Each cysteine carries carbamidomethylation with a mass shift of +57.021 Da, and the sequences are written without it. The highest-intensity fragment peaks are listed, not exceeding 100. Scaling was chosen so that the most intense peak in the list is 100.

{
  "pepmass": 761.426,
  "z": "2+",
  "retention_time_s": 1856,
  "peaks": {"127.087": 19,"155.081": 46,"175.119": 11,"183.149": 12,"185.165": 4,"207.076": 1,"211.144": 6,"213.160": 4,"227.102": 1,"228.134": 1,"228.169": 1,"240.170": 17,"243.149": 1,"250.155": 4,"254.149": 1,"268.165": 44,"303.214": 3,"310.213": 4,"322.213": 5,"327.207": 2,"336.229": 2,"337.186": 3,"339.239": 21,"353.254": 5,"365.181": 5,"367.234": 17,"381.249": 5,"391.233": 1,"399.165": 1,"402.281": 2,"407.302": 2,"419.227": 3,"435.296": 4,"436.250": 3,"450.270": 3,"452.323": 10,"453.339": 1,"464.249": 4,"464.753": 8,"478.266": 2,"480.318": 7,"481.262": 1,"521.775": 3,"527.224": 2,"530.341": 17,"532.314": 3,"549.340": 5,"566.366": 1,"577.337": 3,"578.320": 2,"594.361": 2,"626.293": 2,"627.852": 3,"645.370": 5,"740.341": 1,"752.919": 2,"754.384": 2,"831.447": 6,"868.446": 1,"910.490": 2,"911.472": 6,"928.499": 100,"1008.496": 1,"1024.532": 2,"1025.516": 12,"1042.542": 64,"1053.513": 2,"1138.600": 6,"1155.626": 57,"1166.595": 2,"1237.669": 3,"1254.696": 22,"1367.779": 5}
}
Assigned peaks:
- 175.12: y1 +R
- 303.21: y2 +K
- 402.28: y3 +V
- 530.34: y4 +Q
- 645.37: y5 +D
- 831.45: y6 +W
- 928.50: y7 +P
- 464.75: y7^2
- 1042.54: y8 +N
- 521.78: y8^2
- 1155.63: y9 +L
- 578.32: y9^2
- 1254.70: y10 +V
- 627.85: y10^2
- 1367.78: y11 +I
- 155.08: b2 +GP
- 268.17: b3 +I
- 367.23: b4 +V
- 480.32: b5 +L
- 594.36: b6 +N
- 910.49: y7-H2O
- 911.47: y7-NH3
- 1024.53: y8-H2O
- 1025.52: y8-NH3
- 1138.60: y9-NH3
- 1237.67: y10-NH3
- 250.16: b3-H2O
- 577.34: b6-NH3
- 127.09: a2
- 240.17: a3
- 339.24: a4
- 452.32: a5
- 566.37: a6
- 752.92: p-NH3^2
- 183.15: PI-CO internal
- 185.17: IV-CO internal
- 211.14: PI internal
- 213.16: IV internal
- 228.13: LN internal
- 228.17: VK internal
- 310.21: PIV internal
- 399.17: PWD internal
- 527.22: PWDQ internal
- 626.29: PWDQV internal
- 754.38: PWDQVK internal
Match: GPIVLNPWDQVKR
Assignment confidence: very likely
Mods: none | Elemental formula: C70H112N20O18 | Calculated mass: 1520.8463 Da | Explained intensity: 89% | Bond coverage: 11 of 12 | Protein match: Alpha-S2-casein (CSN1S2, P02663) | Location: 117-129 | Species: Bos taurus | Stretches of unproven order: G1-P2

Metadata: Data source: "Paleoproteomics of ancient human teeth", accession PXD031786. The sample material stems from Homo sapiens. Sample details: material: ancient tooth. Enzyme: trypsin. Data were collected on Orbitrap Exploris 480.